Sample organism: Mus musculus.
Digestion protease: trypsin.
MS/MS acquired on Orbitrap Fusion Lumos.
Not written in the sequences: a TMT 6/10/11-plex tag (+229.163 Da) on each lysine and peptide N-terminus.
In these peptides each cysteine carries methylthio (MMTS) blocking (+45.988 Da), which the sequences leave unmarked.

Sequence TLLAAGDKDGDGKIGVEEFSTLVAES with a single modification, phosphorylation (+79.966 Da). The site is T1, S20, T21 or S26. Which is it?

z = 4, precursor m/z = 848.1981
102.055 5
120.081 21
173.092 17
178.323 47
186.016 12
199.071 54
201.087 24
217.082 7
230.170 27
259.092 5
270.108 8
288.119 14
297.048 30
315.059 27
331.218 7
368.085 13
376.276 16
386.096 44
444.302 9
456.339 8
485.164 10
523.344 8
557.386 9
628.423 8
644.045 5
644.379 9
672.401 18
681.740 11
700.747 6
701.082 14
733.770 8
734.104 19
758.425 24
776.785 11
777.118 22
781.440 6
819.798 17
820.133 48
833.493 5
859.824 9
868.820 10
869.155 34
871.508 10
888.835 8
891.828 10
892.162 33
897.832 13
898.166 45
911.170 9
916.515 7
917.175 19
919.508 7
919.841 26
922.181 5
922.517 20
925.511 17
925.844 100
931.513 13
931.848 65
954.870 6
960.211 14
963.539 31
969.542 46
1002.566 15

It is S26, and not T21, that fits y2 at 315.059, y3 at 386.096 and b21^3 at 931.513. Looking at y2 at 315.059, y3 at 386.096 and b20^3 at 897.832, the match is with S26, not with S20. For y2 at 315.059, y3 at 386.096 and b11^2 at 758.425, S26 gives a match and placement on T1 gives none. The peptide is TLLAAGDKDGDGKIGVEEFSTLVAES[Phospho]; the site is S26.

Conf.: 0.85
Also possible: TLLAAGDKDGDGKIGVEEFS[Phospho]TLVAES 0.05
Identified fragments under the best match: 102.055 [imm(E)], 120.081 [imm(F)], 186.016 [y1], 217.082 [y2-H3PO4], 230.170 [intact tag], 288.119 [y3-H3PO4], 297.048 [y2-H2O], 315.059 [y2], 331.218 [b1], 368.085 [y3-H2O], 386.096 [y3], 444.302 [b2], 485.164 [y4], 557.386 [b3], 628.423 [b4], 644.045 [b13^3], 644.379 [b13^3 M+1], 672.401 [b9^2], 681.740 [b14^3], 700.747 [b15^3], 701.082 [b15^3 M+1], 733.770 [b16^3], 734.104 [b16^3 M+1], 758.425 [b11^2], 776.785 [b17^3], 777.118 [b17^3 M+1], 819.798 [b18^3], 820.133 [b18^3 M+1], 868.820 [b19^3], 871.508 [b7], 897.832 [b20^3], 931.513 [b21^3]